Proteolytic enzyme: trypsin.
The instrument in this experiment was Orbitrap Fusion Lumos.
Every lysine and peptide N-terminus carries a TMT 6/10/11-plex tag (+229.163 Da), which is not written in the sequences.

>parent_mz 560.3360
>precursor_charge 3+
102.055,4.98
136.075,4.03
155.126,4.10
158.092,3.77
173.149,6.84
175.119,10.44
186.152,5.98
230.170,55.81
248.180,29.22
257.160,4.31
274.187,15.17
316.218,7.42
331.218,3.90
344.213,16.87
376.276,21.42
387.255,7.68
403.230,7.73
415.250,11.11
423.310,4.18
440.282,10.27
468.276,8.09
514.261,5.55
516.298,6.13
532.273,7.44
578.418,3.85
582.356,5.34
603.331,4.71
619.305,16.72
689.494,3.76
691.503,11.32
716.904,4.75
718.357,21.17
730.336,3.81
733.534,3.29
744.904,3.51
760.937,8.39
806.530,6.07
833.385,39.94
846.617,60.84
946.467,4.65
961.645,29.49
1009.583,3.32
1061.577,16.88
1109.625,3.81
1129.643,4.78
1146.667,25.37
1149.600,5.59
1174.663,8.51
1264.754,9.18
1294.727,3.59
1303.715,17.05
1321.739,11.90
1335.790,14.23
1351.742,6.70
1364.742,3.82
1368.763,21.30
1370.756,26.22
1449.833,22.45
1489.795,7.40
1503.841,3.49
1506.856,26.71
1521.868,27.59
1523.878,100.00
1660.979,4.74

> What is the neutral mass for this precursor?
A neutral mass of 1677.986 Da follows from (m/z − 1.00728) × 3.

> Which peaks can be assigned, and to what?
intact tag 230.170
a1 316.218
b1 344.213
y1 376.276
a2 387.255
b2 415.250
b3 516.298
y6++ 582.356
b4 603.331
b5 718.357
y2 733.534
b6 833.385
y3 846.617
b7 946.467
y4 961.645
y6-NH3 1146.667
y7 1264.754
b8 1303.715
y8 1335.790

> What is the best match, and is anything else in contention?
NATSDDIKK
Assignment confidence: 99%
Competing matches: n/a